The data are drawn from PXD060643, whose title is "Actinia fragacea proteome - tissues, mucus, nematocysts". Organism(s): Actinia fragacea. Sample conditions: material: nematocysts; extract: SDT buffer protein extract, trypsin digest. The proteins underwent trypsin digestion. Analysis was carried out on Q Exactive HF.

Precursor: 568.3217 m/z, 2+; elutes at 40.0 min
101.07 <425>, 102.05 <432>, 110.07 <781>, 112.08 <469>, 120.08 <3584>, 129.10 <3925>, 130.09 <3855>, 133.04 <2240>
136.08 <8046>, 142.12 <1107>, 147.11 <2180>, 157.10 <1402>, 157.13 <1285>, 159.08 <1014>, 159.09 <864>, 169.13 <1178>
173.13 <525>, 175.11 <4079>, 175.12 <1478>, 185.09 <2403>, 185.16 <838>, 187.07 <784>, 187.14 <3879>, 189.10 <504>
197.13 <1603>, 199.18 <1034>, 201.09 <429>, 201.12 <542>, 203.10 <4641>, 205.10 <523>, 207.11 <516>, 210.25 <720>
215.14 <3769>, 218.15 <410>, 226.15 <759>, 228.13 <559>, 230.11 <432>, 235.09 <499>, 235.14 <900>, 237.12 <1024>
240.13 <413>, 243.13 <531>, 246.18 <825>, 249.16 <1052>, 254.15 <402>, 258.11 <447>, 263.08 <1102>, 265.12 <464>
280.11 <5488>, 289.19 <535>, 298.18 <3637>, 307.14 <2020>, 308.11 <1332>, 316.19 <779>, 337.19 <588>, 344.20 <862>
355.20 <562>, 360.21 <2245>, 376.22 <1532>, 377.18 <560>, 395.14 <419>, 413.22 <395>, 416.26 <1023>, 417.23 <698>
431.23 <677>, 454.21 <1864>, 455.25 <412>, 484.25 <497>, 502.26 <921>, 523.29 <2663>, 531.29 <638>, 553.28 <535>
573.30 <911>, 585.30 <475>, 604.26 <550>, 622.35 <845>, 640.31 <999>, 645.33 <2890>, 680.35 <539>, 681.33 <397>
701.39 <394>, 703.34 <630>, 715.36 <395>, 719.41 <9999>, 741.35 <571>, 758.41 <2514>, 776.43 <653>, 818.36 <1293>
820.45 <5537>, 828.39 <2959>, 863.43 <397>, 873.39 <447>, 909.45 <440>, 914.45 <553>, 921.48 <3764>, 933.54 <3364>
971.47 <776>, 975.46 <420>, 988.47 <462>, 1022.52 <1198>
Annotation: 147.11 (y1 +K); 218.15 (y2 +A); 289.19 (y3 +A); 376.22 (y4 +S); 523.29 (y5 +F); 622.35 (y6 +V); 719.41 (y7 +P); 360.21 (y7²⁺); 820.45 (y8 +T); 933.54 (y9 +I); 203.10 (b2 +TT); 316.19 (b3 +I); 417.23 (b4 +T); 129.10 (y1-H2O); 130.09 (y1-NH3); 201.12 (y2-NH3); 701.39 (y7-H2O); 185.09 (b2-H2O); 298.18 (b3-H2O); 175.11 (a2); 230.11 (internal-SAA); 344.20 (internal-PVF); 377.18 (internal-FSAA); 431.23 (internal-PVFS); 502.26 (internal-PVFSA); 573.30 (internal-PVFSAA); 120.08 (immonium F)
Ranked matches:
  TTITPVFSAAK: 0.99
Mods: none | Formula: C52H86N12O16 | Mass error: +0.3 ppm | Bonds covered: 9 of 10 | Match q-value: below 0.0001 | Protein match: Cytochrome P450 3A4-like isoform X1 (LOC116290469, A0A6P8HCJ3) | Location: 141-151 | Stretches of unproven order: none